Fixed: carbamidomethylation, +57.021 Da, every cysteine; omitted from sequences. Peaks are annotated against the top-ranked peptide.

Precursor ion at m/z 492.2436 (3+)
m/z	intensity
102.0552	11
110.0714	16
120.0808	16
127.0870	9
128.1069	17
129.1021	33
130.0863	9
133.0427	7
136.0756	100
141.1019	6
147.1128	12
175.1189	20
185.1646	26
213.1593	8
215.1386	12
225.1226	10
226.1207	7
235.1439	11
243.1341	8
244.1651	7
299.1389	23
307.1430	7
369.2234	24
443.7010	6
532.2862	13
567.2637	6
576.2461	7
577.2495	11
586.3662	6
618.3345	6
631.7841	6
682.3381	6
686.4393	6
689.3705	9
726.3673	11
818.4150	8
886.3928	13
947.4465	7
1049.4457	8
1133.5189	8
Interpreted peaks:
y1 +K	147.1128
y4 +ERW	618.3345
y5 +A	689.3705
y6 +E	818.4150
y9 +GEE	1133.5189
y9 2+	567.2637
y10 2+ +E	631.7841
b2 +VL	213.1593
y1-H2O	129.1021
y1-NH3	130.0863
a2	185.1646
E immonium	102.0552
Ranking:
1) VLEGEEEAERWK (confidence 99%)
Modifications: none
Calculated monoisotopic mass: 1473.7100 Da
Error: -0.7 ppm
Backbone bonds with an ion: 6 of 11
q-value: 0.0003
Protein match: Uncharacterized protein (DPMN_185310, A0A9D4DK61)
Residues: 515-526
Taxon: Dreissena polymorpha
Observed mass: 1473.709 Da
Order not fixed by the main ion series: V1-L2, G4-E6, E9-W11
Likely also present: YYVYCGHYPPR (3+, m/z 492.22): y1 175.1189, y3 369.2234, y4 532.2862, y6 726.3673, y7 886.3928

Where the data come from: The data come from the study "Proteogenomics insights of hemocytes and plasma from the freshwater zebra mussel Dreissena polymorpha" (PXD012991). organism=Dreissena polymorpha. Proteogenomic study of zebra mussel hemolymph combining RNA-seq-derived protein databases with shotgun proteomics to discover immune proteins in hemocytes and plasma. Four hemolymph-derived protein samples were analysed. The digesting enzyme was trypsin. Instrument | Q Exactive.